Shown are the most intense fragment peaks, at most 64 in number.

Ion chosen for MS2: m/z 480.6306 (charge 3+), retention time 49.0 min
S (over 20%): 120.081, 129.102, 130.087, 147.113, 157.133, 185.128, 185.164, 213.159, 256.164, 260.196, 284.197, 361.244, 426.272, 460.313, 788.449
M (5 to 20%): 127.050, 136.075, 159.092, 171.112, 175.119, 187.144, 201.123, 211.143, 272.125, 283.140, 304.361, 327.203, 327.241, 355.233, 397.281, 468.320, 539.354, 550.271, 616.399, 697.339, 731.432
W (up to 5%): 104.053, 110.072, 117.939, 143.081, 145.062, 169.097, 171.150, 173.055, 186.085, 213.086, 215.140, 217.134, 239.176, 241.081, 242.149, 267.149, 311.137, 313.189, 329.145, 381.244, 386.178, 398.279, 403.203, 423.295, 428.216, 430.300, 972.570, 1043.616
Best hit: AIVLAALGDGVVTLK
Chance of being right: 99%
Also possible: -
Mods: none | Calculated monoisotopic mass: 1438.8759 Da | Error: -4.1 ppm | Bonds covered: 12 of 14 | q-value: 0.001 | From protein: Enolpyruvate transferase domain-containing protein (PCOR1329_LOCUS65886, A0ABN9WBS8) | Order taken from the database: A1-I2, G10-V11
Ion assignments: 157.133 -> a2 | 185.128 -> b2 | 147.113 -> y1 | 460.313 -> y4 | 788.449 -> y8 | 284.197 -> b3 | 129.102 -> y1-H2O | 361.244 -> y3 | 260.196 -> y2 | 130.087 -> y1-NH3 | 213.159 -> internal IV | 185.164 -> internal IV-CO | 256.164 -> internal LAA | 468.320 -> b5 | 355.233 -> internal VLAA | 616.399 -> y6 | 187.144 -> internal TL-CO | 539.354 -> b6 | 272.125 -> internal DGV | 731.432 -> y7 | 201.123 -> internal VT | 171.112 -> internal LG | 397.281 -> b4 | 1043.616 -> y11 | 972.570 -> y10 | 215.140 -> internal TL | 173.055 -> internal GD | 329.145 -> internal GDGV | 313.189 -> internal AALG | 242.149 -> internal ALG | 145.062 -> internal GD-CO | 143.081 -> internal AA

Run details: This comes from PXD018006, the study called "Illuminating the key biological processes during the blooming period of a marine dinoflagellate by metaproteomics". Organism: Prorocentrum donghaiense. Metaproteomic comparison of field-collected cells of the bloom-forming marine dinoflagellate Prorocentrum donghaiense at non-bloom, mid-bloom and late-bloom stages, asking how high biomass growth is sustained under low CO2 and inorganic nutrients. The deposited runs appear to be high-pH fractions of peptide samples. Peptides were generated by digestion with trypsin. Fragmentation: HCD; instrument: Q Exactive HF.